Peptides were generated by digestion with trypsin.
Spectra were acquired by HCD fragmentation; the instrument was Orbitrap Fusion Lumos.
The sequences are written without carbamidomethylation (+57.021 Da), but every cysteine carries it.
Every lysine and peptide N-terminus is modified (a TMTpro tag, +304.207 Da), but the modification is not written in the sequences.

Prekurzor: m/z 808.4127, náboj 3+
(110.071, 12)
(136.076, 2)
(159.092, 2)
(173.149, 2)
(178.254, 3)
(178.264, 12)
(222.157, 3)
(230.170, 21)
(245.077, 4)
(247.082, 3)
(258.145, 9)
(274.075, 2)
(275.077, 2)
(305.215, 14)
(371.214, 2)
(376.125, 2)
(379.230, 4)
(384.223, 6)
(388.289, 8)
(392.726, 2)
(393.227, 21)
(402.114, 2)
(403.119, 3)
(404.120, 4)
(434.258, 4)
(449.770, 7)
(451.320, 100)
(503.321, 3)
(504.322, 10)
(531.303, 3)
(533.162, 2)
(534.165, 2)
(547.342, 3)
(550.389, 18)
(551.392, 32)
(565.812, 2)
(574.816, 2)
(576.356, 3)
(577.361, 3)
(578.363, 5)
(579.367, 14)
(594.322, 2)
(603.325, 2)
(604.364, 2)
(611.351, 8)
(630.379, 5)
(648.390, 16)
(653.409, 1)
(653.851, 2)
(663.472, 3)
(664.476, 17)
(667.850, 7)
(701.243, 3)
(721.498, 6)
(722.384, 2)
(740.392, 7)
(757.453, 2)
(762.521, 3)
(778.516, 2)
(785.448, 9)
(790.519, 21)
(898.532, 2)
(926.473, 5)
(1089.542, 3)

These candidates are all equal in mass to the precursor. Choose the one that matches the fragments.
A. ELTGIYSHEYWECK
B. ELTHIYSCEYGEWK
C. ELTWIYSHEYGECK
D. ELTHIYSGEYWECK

D, namely ELTHIYSGEYWECK.

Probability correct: 99%
Interpreted peaks: 451.32 y1 +K, 611.35 y2 +C, 740.39 y3 +E, 926.47 y4 +W, 1089.54 y5 +Y, 434.26 b1 +E, 547.34 b2 +L, 648.39 b3 +T, 785.45 b4 +H, 393.23 b4++, 898.53 b5 +I, 449.77 b5++, 531.30 b6++ +Y, 574.82 b7++ +S, 603.33 b8++ +G, 667.85 b9++ +E, 594.32 y2-NH3, 722.38 y3-H2O, 630.38 b3-H2O, 384.22 b4-H2O++, 565.81 b7-H2O++, 757.45 a4, 110.07 H immonium, 136.08 Y immonium, 159.09 W immonium, 305.22 whole tag